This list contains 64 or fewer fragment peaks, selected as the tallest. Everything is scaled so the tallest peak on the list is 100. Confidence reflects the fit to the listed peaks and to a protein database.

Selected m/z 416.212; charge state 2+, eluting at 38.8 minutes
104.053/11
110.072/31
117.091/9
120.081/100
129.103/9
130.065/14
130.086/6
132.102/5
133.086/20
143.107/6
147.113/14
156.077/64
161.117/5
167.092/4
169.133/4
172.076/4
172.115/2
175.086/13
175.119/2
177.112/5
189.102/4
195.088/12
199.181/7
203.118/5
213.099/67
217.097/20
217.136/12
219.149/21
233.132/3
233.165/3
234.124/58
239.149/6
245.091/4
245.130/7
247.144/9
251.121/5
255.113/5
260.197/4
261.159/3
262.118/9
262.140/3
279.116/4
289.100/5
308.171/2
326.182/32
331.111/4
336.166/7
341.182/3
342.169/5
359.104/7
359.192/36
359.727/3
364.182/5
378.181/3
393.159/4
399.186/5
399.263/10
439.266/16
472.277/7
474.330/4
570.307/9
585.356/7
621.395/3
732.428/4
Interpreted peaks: y1 +H at 156.077; y2 +G at 213.099; y3 +I at 326.182; y4 +I at 439.266; y5 +M at 570.307; y6 2+ +F at 359.192; b2 +NF at 262.118; b3 +M at 393.159; y2-H2O at 195.088; y3-H2O at 308.171; b2-NH3 at 245.091; a2 at 234.124; int(MI-CO) at 217.136; int(MI) at 245.130; int(FM-CO) at 251.121; int(FM) at 279.116; imm. M at 104.053; imm. H at 110.072; imm. F at 120.081
Candidates:
- NFMIIGH (99%)
Modifications: none
Neutral mass: 830.409 Da
Cleavage: one end was not made by the enzyme

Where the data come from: Digestion protease: trypsin. Instrument: Q Exactive HF; fragmentation: HCD.